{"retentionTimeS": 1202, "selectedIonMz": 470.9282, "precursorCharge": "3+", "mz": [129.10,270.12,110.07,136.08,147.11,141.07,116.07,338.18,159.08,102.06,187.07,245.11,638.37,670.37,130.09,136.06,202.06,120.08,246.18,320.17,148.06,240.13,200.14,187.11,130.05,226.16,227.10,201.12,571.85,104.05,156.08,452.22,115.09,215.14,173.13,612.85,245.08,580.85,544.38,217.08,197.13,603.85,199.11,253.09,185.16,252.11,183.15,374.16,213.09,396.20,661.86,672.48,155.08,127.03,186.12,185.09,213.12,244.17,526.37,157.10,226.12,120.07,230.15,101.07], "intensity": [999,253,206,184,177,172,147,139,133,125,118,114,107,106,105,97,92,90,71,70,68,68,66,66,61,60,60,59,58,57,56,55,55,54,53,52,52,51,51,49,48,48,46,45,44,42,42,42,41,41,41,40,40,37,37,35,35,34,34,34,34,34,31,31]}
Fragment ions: 129.10 y1-H2O; 136.08 imm Y; 147.11 y1; 159.08 a2; 102.06 imm E; 187.07 b2; 638.37 y11-CH4SO 2+; 670.37 y11 2+; 130.09 y1-NH3; 246.18 y2; 104.05 imm M; 612.85 y10 2+; 580.85 y10-CH4SO 2+; 544.38 y5; 603.85 y10-H2O 2+; 661.86 y11-NH3 2+; 672.48 y6
Likeliest peptide: ADEM[Oxidation]YLKGKLVK (confidence 0.99)
Mass error: +2.8 ppm

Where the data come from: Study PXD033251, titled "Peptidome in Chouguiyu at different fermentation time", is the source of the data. In terms of species, the sample is from Siniperca chuatsi. Fish homogenised in 0.01 M HCl, ethanol precipitation of protein, desalting, lyophilisation, Oasis HLB and MCX cleanup; Easy-nLC 1200 C18 90 min gradient, Q Exactive HF-X positive mode, m/z 350-1500, data-dependent top-20 MS/MS. No digest: the peptides were measured without adding a protease. Peptide fragmentation: HCD.